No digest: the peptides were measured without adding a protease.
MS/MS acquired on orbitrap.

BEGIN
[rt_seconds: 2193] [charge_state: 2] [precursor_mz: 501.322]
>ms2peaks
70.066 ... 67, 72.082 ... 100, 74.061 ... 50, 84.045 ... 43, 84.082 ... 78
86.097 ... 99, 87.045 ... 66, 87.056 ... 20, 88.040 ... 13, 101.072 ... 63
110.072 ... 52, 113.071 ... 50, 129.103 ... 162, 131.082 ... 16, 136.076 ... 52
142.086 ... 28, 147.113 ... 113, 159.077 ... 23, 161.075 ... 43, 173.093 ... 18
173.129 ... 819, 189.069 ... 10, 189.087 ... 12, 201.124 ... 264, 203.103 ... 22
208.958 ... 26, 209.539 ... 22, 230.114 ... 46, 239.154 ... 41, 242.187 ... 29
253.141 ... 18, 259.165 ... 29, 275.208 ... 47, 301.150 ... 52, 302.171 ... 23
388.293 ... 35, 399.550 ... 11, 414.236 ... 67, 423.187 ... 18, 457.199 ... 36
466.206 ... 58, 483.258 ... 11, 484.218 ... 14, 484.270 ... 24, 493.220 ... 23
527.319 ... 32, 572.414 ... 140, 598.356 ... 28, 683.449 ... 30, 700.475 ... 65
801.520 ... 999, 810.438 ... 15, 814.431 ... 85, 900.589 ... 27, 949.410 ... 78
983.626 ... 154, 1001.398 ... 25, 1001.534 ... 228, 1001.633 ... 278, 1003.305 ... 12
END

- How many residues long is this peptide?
  Its length is 9 residues.

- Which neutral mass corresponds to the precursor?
  With 1.00728 as the proton mass, (m/z − 1.00728) × 2 = 1000.629 Da.

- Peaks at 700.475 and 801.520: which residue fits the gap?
  For a gap of 101.045, the match is threonine (T), with residue mass 101.048.

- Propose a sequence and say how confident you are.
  {"TVTQAILKK": 0.99}

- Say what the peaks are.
  801.520 y(7)+
173.129 a(2)+
1001.633 parent+
201.124 b(2)+
129.103 y(1)-H2O+
572.414 y(5)+
147.113 y(1)+
72.082 Imm-V
86.097 Imm-L/I
84.082 Imm-K-NH3
414.236 internal TQAI
700.475 y(6)+
101.072 Imm-Q
301.150 internal TQA
74.061 a(1)+
275.208 y(2)+
230.114 internal TQ
84.045 Imm-Q-NH3
388.293 y(3)+
683.449 y(6)-NH3+
242.187 internal LK
900.589 y(8)+
302.171 b(3)+
483.258 b(5)-H2O+

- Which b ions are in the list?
  b2 and b3.

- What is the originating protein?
  Metalloreductase STEAP4 (STEAP4, Q687X5), residues 325 to 333.

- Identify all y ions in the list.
  y1, y2, y3, y5, y6, y7 and y8.

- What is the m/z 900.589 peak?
  At m/z 900.589 the ion is y(8)+, which denotes the last 8 residues (VTQAILKK), charge 1+.